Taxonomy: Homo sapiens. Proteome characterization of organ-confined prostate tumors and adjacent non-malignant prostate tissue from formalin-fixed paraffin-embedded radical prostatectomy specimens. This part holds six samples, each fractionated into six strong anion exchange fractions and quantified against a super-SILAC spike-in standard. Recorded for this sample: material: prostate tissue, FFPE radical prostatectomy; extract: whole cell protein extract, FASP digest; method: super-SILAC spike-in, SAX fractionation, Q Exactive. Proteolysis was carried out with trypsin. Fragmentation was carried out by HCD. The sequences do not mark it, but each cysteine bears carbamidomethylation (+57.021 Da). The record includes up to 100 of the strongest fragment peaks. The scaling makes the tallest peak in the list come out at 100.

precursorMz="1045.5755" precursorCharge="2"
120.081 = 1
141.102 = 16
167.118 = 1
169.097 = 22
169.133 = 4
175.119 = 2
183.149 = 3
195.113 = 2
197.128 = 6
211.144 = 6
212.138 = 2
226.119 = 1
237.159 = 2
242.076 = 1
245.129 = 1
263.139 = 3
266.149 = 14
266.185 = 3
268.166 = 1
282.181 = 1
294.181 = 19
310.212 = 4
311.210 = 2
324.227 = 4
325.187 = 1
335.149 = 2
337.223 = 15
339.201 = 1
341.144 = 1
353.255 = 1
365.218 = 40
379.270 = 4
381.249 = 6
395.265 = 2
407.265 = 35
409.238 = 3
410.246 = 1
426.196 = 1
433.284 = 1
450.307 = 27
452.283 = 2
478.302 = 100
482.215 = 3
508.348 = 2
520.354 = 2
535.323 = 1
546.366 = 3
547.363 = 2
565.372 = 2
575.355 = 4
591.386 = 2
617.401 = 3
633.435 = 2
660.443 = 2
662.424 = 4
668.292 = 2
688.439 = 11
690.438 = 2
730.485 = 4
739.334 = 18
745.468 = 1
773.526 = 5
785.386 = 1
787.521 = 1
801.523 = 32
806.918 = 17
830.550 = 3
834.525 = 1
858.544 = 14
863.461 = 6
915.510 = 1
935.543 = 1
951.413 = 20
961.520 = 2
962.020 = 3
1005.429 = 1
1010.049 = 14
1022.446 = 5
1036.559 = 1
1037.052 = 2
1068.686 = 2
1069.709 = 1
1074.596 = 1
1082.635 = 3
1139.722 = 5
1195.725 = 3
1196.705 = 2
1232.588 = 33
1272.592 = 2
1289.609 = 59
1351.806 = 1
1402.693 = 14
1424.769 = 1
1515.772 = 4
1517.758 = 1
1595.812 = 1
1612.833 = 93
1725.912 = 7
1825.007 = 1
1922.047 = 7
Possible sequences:
1. APPVLPLLGPLAPDAWFCR - 0.90
PTMs: only the fixed ones; Chemical formula: C100H152N24O23S; Error: +8.7 ppm
Labelled peaks:
- 175.119: y1
- 335.149: y2
- 482.215: y3
- 668.292: y4
- 739.334: y5
- 951.413: y7
- 1022.446: y8
- 1232.588: y10
- 1289.609: y11
- 1402.693: y12
- 1515.772: y13
- 1612.833: y14
- 806.918: y14²⁺
- 1725.912: y15
- 863.461: y15²⁺
- 1922.047: y17
- 961.520: y17²⁺
- 1010.049: y18²⁺
- 169.097: b2
- 266.149: b3
- 365.218: b4
- 478.302: b5
- 575.355: b6
- 688.439: b7
- 801.523: b8
- 858.544: b9
- 1068.686: b11
- 1139.722: b12
- 1351.806: b14
- 1005.429: y8-NH3
- 1272.592: y11-NH3
- 1595.812: y14-NH3
- 141.102: a2
- 337.223: a4
- 450.307: a5
- 547.363: a6
- 660.443: a7
- 773.526: a8
- 830.550: a9
- 1036.559: precursor-H2O²⁺
- 1037.052: precursor-NH3²⁺
- 167.118: internal PP-CO
- 169.133: internal PV-CO
- 183.149: internal LP-CO
- 195.113: internal PP
- 197.128: internal PV
- 211.144: internal LP
- 268.166: internal LGP
- 282.181: internal PLA
- 294.181: internal PPV
- 310.212: internal PVL
- 324.227: internal LPL
- 339.201: internal GPLA
- 381.249: internal PLLG
- 407.265: internal PPVL
- 591.386: internal PLLGPL
- 617.401: internal PPVLPL
- 633.435: internal PVLPLL
- 120.081: imm(F)
- 962.020: y17²⁺ isotope